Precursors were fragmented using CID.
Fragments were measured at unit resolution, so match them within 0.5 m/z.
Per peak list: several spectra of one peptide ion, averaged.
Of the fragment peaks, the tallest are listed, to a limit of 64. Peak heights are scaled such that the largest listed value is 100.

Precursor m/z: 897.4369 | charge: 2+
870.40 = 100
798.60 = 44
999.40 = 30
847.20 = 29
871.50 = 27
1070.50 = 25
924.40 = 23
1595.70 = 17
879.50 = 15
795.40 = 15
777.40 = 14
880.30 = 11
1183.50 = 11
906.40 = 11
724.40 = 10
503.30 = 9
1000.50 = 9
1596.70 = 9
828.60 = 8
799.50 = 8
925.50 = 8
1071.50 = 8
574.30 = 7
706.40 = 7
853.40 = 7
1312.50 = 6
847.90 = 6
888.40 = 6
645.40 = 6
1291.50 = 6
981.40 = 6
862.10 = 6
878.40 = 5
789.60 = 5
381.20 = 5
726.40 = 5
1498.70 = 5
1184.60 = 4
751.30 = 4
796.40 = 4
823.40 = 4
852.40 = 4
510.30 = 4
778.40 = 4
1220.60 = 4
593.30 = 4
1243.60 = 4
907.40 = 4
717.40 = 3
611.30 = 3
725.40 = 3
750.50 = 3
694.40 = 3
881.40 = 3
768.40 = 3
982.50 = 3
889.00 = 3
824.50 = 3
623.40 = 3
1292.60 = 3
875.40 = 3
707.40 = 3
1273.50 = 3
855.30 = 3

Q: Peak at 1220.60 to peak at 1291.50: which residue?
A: The interval measures 70.90 and matches alanine (A), residue mass 71.04.

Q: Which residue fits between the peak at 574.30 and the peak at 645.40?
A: Measured gap 71.10 versus residue mass 71.04: a match to alanine (A).

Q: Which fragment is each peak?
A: 503.30 (y5); 574.30 (y6); 645.40 (y7); 870.40 (y9); 999.40 (y10); 1070.50 (y11); 1183.50 (y12); 1498.70 (y15); 1595.70 (y16); 798.60 (y16++); 847.20 (y17++); 611.30 (b6); 724.40 (b7); 795.40 (b8); 924.40 (b9); 1220.60 (b12); 1291.50 (b13); 852.40 (y9-H2O); 853.40 (y9-NH3); 981.40 (y10-H2O); 593.30 (b6-H2O); 706.40 (b7-H2O); 777.40 (b8-H2O); 906.40 (b9-H2O); 1273.50 (b13-H2O); 888.40 (precursor-H2O++); 707.40 (b7-H2O isotope); 725.40 (b7 isotope); 778.40 (b8-H2O isotope); 796.40 (b8 isotope); 871.50 (y9 isotope); 925.50 (b9 isotope); 1000.50 (y10 isotope); 1071.50 (y11 isotope); 1184.60 (y12 isotope); 1292.60 (b13 isotope); 1596.70 (y16 isotope)

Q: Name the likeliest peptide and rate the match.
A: TPPGEELAEPQAAGGNQK
ID confidence: firm

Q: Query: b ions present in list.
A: b6, b7, b8, b9, b12 and b13.